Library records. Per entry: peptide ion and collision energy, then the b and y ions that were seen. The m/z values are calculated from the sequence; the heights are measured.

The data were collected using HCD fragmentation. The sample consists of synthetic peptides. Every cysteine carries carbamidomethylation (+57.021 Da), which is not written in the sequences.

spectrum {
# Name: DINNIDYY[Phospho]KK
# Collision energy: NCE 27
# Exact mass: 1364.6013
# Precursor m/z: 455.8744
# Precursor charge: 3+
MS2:
147.113, 0.030 "y1"
229.118, 0.160 "b2"
275.208, 0.030 "y2"
341.154, 0.070 "y4 2+"
343.161, 0.030 "b3"
398.667, 0.060 "y5 2+"
455.210, 0.080 "y6 2+"
457.204, 0.050 "b4"
512.231, 0.190 "y7 2+"
518.237, 0.090 "y3"
569.252, 1.000 "y8 2+"
625.794, 0.020 "y9 2+"
681.301, 0.180 "y4"
796.328, 0.490 "y5"
909.412, 0.200 "y6"
1023.455, 0.010 "y7"
}

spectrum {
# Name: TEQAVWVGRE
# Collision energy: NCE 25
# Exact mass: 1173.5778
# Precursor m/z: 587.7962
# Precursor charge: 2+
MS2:
231.098, 0.270 "b2"
304.162, 0.020 "y2"
359.156, 0.230 "b3"
361.183, 0.310 "y3"
430.193, 0.300 "b4"
460.251, 0.280 "y4"
472.751, 0.220 "y8 2+"
514.270, 0.040 "b9 2+"
529.262, 0.220 "b5"
646.331, 1.000 "y5"
715.341, 0.090 "b6"
745.399, 0.450 "y6"
814.409, 0.070 "b7"
816.436, 0.490 "y7"
944.495, 0.410 "y8"
}

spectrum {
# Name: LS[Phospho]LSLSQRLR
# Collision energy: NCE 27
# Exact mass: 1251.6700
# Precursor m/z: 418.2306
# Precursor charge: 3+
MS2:
175.119, 0.130 "y1"
281.090, 0.080 "b2"
286.685, 0.010 "y4 2+"
288.203, 0.030 "y2"
330.201, 0.090 "y5 2+"
386.743, 0.170 "y6 2+"
430.259, 1.000 "y7 2+"
486.801, 0.810 "y8 2+"
570.300, 0.200 "y9 2+"
572.363, 0.010 "y4"
659.395, 0.030 "y5"
}

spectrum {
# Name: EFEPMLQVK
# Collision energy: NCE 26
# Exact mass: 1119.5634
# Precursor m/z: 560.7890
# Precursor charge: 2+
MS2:
147.113, 0.050 "y1"
246.181, 0.050 "y2"
277.118, 0.130 "b2"
358.212, 0.600 "y6 2+"
374.240, 0.090 "y3"
406.161, 0.040 "b3"
487.324, 0.120 "y4"
618.364, 0.080 "y5"
715.417, 1.000 "y6"
844.460, 0.170 "y7"
}

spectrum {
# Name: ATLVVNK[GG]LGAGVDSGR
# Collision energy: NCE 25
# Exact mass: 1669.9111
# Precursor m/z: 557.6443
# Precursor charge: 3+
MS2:
173.092, 0.200 "b2"
175.119, 0.010 "y1"
232.140, 0.020 "y2"
267.138, 0.020 "y5 2+"
286.176, 0.130 "b3"
295.648, 0.020 "y6 2+"
319.172, 0.140 "y3"
331.167, 0.030 "y7 2+"
359.678, 0.030 "y8 2+"
385.245, 0.260 "b4"
416.220, 0.040 "y9 2+"
420.751, 0.020 "b7 2+"
434.199, 0.380 "y4"
484.313, 0.080 "b5"
533.268, 0.120 "y5"
537.289, 0.180 "y10 2+"
590.289, 0.530 "y6"
594.310, 0.470 "y11 2+"
643.844, 0.960 "y12 2+"
661.326, 0.190 "y7"
693.378, 0.670 "y13 2+"
718.348, 1.000 "y8"
749.920, 0.520 "y14 2+"
800.444, 0.030 "y15 2+"
831.432, 0.260 "y9"
840.494, 0.070 "b7"
953.578, 0.030 "b8"
1010.599, 0.020 "b9"
1073.570, 0.030 "y10"
1138.658, 0.020 "b11"
1187.613, 0.030 "y11"
}